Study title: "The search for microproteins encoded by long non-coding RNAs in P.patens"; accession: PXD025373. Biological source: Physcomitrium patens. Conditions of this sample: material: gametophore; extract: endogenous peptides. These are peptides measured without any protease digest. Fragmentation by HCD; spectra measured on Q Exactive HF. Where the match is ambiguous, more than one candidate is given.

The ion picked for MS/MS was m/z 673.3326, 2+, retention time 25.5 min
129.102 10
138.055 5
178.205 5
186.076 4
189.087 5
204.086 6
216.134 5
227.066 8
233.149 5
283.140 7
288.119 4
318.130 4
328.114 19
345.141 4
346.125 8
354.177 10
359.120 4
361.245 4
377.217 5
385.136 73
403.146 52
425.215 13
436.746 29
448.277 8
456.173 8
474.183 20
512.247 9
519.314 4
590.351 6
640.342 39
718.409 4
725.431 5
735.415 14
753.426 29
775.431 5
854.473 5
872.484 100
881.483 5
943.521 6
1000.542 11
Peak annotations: {"872.484": "y10", "385.136": "b4-H2O", "403.146": "b4", "436.746": "y10²⁺", "474.183": "b5", "328.114": "b3-H2O", "425.215": "int. PGGAAA", "1000.542": "y12", "354.177": "int. PGGAA", "456.173": "b5-H2O", "346.125": "b3", "227.066": "b2-H2O", "448.277": "y4", "283.140": "int. GAPG", "590.351": "y6", "943.521": "y11", "854.473": "y10-H2O", "775.431": "y9", "216.134": "int. SK", "233.149": "y2", "361.245": "y3", "519.314": "y5", "318.130": "a3", "345.141": "int. DTGA", "718.409": "y8"}
ID: [+42.0106]-SDTGAPGGAAASKIT
Posterior probability: 99%
Elemental formula: C55H92N16O23 | Intensity explained: 74% | Bond coverage: 10 of 14 | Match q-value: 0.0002 | Protein match: Nucleosome assembly protein (LOC112280406, A0A2K1KTH6) | Measured neutral mass: 1344.651 Da | Stretches of unproven order: S1-T3, G8-A9, I14-T15